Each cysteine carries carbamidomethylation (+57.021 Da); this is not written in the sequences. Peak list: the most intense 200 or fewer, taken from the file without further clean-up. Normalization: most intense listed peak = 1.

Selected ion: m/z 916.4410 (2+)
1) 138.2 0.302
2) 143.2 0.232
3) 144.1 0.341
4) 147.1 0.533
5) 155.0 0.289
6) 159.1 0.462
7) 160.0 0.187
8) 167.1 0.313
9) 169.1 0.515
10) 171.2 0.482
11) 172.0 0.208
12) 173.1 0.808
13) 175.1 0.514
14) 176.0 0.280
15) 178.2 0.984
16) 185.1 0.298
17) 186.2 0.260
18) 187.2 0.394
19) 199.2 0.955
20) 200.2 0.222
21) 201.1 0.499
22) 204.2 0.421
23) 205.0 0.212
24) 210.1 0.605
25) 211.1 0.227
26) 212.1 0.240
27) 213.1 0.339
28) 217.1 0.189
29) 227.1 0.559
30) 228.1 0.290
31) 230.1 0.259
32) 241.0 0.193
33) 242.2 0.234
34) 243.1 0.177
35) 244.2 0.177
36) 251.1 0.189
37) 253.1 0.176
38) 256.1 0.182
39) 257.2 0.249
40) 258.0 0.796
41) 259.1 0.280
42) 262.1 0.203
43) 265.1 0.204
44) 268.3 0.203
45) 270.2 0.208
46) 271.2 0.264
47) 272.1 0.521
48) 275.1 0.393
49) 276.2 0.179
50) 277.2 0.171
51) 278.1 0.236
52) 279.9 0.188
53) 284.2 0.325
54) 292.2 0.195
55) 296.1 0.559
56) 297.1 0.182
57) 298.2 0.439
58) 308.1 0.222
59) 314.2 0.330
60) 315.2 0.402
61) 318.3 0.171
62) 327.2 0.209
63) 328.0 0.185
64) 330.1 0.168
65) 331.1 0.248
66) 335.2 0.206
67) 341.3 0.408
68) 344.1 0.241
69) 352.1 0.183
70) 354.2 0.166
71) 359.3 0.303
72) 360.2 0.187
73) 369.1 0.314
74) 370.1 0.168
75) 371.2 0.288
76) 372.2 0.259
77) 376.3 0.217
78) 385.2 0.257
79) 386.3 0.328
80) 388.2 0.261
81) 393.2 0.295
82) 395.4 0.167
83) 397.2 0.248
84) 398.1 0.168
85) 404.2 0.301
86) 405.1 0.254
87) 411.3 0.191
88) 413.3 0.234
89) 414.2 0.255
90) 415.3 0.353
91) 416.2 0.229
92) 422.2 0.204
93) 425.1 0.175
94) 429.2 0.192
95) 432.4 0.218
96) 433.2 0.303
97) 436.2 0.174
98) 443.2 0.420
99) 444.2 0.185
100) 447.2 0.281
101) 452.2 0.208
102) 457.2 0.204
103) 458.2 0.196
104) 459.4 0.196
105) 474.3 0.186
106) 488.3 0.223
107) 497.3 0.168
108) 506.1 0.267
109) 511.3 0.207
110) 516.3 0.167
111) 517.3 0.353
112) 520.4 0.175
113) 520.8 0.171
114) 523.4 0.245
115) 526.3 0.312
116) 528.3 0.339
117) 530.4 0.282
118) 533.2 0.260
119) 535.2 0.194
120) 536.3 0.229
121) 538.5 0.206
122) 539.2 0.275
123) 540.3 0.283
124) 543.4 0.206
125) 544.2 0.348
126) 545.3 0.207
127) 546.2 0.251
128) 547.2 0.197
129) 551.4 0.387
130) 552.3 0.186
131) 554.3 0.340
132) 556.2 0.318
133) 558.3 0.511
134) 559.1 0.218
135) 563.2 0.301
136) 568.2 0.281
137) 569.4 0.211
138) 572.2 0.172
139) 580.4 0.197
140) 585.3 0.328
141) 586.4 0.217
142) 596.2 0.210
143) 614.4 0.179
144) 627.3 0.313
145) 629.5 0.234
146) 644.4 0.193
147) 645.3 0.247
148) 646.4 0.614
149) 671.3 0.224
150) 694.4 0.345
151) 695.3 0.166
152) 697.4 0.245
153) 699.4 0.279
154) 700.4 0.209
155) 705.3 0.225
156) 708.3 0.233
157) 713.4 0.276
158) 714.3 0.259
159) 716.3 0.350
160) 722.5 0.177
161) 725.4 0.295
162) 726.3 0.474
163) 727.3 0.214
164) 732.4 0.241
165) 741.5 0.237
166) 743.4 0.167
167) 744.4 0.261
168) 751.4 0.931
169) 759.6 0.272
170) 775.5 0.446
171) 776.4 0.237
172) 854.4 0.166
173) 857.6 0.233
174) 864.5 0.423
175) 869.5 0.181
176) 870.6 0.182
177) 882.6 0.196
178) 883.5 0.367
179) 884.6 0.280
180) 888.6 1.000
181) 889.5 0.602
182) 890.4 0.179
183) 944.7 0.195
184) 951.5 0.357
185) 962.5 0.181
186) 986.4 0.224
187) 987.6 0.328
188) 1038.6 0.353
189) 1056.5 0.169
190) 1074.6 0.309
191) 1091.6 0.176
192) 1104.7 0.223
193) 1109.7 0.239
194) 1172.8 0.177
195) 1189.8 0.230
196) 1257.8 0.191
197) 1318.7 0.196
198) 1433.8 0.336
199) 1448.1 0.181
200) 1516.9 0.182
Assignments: {"147.1": "y1", "275.1": "y2", "404.2": "y3", "517.3": "y4", "646.4": "y5", "775.5": "y6", "888.6": "y7", "987.6": "y8", "1074.6": "y9", "1189.8": "y10", "1318.7": "y11", "1433.8": "y12", "201.1": "b2", "298.2": "b3", "257.2": "y2-H2O", "173.1": "a2", "270.2": "a3", "776.4": "y6 iso1", "889.5": "y7 iso1"}
Top candidate: SLPTDEDSVLEELEQK (prob. 99%)
Chemical formula: C77H126N18O33; Calculated monoisotopic mass: 1830.8735 Da; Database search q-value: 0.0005; Peptide ends: one end was not made by the enzyme; Residues whose order the peaks leave open: S1-L2

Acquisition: Enzyme: trypsin. MS2 fragmentation method: HCD. Fragment masses are of low resolution, good to about 0.5 m/z.